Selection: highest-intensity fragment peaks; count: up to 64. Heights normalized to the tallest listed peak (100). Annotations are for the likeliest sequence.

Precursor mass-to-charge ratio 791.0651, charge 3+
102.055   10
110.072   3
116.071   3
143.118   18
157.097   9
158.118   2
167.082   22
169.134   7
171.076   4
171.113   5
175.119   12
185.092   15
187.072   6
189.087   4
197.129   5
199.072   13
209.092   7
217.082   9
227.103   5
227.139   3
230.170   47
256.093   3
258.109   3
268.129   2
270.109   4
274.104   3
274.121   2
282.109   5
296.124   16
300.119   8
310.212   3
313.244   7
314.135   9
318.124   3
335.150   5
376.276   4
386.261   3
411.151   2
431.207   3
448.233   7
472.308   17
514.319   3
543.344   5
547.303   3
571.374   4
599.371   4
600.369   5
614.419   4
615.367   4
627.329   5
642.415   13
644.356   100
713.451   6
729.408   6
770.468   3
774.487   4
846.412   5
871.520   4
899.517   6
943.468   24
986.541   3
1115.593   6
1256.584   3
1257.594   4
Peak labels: 175.12 -> y1; 335.15 -> y2; 448.23 -> y3; 547.30 -> y4; 644.36 -> y5; 846.41 -> y7; 943.47 -> y8; 1256.58 -> y11; 171.11 -> b2; 642.42 -> b4; 713.45 -> b5; 770.47 -> b6; 899.52 -> b7; 986.54 -> b8; 1115.59 -> b9; 318.12 -> y2-NH3; 431.21 -> y3-NH3; 627.33 -> y5-NH3; 268.13 -> b3-NH3; 143.12 -> a2; 614.42 -> a4; 871.52 -> a7; 157.10 -> internal PS-CO; 167.08 -> internal PS-H2O; 169.13 -> internal PV-CO; 185.09 -> internal PS; 187.07 -> internal GE; 189.09 -> internal ES-CO; 197.13 -> internal PV; 199.07 -> internal ES-H2O; 209.09 -> internal EP-H2O; 217.08 -> internal ES; 227.10 -> internal EP; 256.09 -> internal GES-H2O; 258.11 -> internal AGE; 274.10 -> internal GES; 274.12 -> internal LC[+57.0215]; 282.11 -> internal PSD-H2O; 296.12 -> internal SEP-H2O; 300.12 -> internal PSD; 310.21 -> internal PVL; 314.14 -> internal SEP; 472.31 -> internal NK[+229.1629]; 543.34 -> internal NK[+229.1629]A; 571.37 -> internal VNK[+229.1629]; 600.37 -> internal NK[+229.1629]AG; 615.37 -> internal K[+229.1629]AGE; 102.06 -> immonium E; 230.17 -> whole tag; 1257.59 -> y11 iso1
Leading candidate: AVNK[+229.1629]AGESEPSEPSDPVLC[+57.0215]R (secure)
Formula: C96[13C]4H164N27[15N]O36S | Calculated mass: 2370.1688 Da | Explained intensity: 90% | Backbone bonds with an ion: 14 of 19 | Source protein: Titin (Ttn, A2ASS6) | Protein positions: 15848-15867 | Precursor neutral mass: 2370.173 Da

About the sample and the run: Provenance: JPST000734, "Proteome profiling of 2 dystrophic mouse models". The sample under study is from Mus musculus. Experimental condition: strain: C57BL/6 background; material: tibialis anterior muscle; health: mixed: healthy and Duchenne muscular dystrophy models; time: 80 weeks of age; multiplexed genotypes: wild type, mdx, mdx52 (3 mice each); fraction: IEF fraction 46. The protein sample was treated with trypsin for digestion. Fragment spectra were generated by HCD and measured on Q Exactive.